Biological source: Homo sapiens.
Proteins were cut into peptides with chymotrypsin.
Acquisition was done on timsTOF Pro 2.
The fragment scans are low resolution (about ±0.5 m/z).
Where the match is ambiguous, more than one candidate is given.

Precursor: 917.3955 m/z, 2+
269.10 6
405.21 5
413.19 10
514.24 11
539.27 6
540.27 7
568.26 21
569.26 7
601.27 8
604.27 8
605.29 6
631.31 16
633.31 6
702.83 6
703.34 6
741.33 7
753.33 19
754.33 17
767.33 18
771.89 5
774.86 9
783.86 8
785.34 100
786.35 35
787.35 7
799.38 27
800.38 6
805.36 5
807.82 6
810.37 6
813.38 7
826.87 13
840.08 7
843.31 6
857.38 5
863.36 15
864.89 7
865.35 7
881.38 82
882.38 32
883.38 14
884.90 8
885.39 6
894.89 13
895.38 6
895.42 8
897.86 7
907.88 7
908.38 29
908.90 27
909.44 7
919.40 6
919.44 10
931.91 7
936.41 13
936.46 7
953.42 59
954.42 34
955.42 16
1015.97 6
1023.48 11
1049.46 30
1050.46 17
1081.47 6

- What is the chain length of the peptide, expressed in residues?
  The peptide is 18 residues long.

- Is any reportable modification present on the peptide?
  None.

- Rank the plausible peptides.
  #1 SYPGYGQQPAPSSTSGSY: almost certain, 99%

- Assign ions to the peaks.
  785.34,y(8)
881.38,b(8)
953.42,y(10)
786.35,y(8) isotope
954.42,y(10) isotope
882.38,b(8) isotope
1049.46,b(10)
908.38,prec-H2O^2
568.26,b(5)
753.33,b(7)
767.33,y(8)-H2O
1050.46,b(10) isotope
863.36,b(8)-H2O
514.24,y(5)
413.19,y(4)
601.27,y(6)
569.26,b(5) isotope
540.27,a(5)
1081.47,y(11)
269.10,y(2)
405.21,b(4)

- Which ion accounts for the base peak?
  That's y(8) at m/z 785.34, in other words the last 8 residues (PSSTSGSY), charge 1+.

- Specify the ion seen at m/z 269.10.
  The peak at m/z 269.10 is the ion y(2), which here means the last 2 residues (SY), charge 1+.

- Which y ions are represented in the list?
  y2, y4, y5, y6, y8, y10 and y11.

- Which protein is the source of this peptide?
  RNA-binding protein FUS (FUS, P35637), residues 96 to 113.